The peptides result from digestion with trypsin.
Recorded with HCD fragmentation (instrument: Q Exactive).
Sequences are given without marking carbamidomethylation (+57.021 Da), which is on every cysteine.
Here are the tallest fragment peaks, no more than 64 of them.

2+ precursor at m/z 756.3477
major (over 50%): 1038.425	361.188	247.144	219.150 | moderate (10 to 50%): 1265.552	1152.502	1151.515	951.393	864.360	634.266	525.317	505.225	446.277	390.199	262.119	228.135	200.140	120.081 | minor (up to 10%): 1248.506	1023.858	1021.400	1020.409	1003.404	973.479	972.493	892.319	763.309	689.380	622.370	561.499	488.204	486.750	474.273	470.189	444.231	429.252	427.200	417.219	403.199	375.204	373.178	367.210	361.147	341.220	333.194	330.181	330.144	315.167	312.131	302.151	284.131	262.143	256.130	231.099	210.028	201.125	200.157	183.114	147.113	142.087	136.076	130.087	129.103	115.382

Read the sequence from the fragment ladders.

The precursor ion at m/z 756.3477 carries charge 2+, so its neutral mass is 1510.681 Da.

y series, reading in from the C-terminus, initial value water plus a proton (19.018):
y1 147.113: +128.095 = K
y3 390.199: +243.086 = a gap (could be D + Q, or E + N, or G + W, in either order)
y4 505.225: +115.026 = D
y5 634.266: +129.041 = E
y6 763.309: +129.043 = E
y7 864.360: +101.051 = T
y8 951.393: +87.033 = S
y9 1038.425: +87.032 = S
y10 1151.515: +113.090 = L/I
y11 1265.552: +114.037 = N
MH+ minus the last y ion: 246.14 = a gap (could be F + V, in either order)

Take a proton (1.007) as the start and read the b series from the N-terminus:
b2 247.144: +246.137 = a gap (could be F + V, in either order)
b3 361.188: +114.044 = N
b4 474.273: +113.085 = L/I

So far the sequence reads [246.137 Da]NLSSTEED[243.086 Da]K, with masses in place of the unread parts. Mass does not tell L from I, so L stands for either.

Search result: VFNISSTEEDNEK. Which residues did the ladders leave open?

Gap 246.137 -> VF (246.137)
Gap 243.086 -> NE (243.086)
Its calculated mass is 1510.679 Da, and the precursor gives 1510.681.

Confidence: 0.99
Labelled peaks:
1038.425	y9+
361.188	b3+
219.150	a2+
247.144	b2+
120.081	immonium F
200.140	internal-NI-CO
951.393	y8+
262.119	internal-FN
1265.552	y11+
228.135	internal-NI
864.360	y7+
1151.515	y10+
390.199	y3+
446.277	a4+
505.225	y4+
634.266	y5+
474.273	b4+
763.309	y6+
1021.400	y9-NH3+
147.113	y1+
183.114	internal-IS-H2O
1020.409	y9-H2O+
315.167	internal-NIS
231.099	internal-TE
129.103	y1-H2O+
375.204	internal-FNI
333.194	a3+
130.087	y1-NH3+
201.125	internal-IS
488.204	y4-NH3+